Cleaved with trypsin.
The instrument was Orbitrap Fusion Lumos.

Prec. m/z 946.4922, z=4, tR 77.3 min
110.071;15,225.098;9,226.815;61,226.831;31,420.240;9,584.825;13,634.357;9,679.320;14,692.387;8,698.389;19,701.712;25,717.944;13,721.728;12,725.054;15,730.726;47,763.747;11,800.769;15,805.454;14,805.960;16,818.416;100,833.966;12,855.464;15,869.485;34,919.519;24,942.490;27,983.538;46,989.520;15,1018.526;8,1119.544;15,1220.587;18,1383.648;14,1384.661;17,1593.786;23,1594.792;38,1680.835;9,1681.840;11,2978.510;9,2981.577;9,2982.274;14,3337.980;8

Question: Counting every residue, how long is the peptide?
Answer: The peptide is 30 residues long.

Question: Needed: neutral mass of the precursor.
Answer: 3781.940 Da, where the mass equals 4 times (m/z − 1.00728).

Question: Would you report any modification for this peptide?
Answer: Yes, this peptide has a TMTpro tag on the N-terminus and a TMTpro tag on K6.

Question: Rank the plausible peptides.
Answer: [TMTpro]-DSGDGK[TMTpro]VQTLGAVEHSPLYTSVDPLQSMSR (confident, 99%)

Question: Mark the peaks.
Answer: 110.071: immonium H, 225.098: internal HS, 420.240: b1, 584.825: b6++, 634.357: b7++, 679.320: b4, 698.389: b8++, 701.712: b15+++, 730.726: b16+++, 800.769: b18+++, 805.454: b10++, 805.960: b10++ 13C, 818.416: y7, 833.966: b11++, 869.485: b12++, 983.538: b14++, 1119.544: y10, 1220.587: y11, 1383.648: y12, 1384.661: y12 13C, 1593.786: y14, 1594.792: y14 13C, 1680.835: y15, 1681.840: y15 13C

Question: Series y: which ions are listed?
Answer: y7, y10, y11, y12, y14 and y15.

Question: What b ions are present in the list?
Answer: b1, b4, b6, b7, b8, b10, b11, b12, b14, b15, b16 and b18.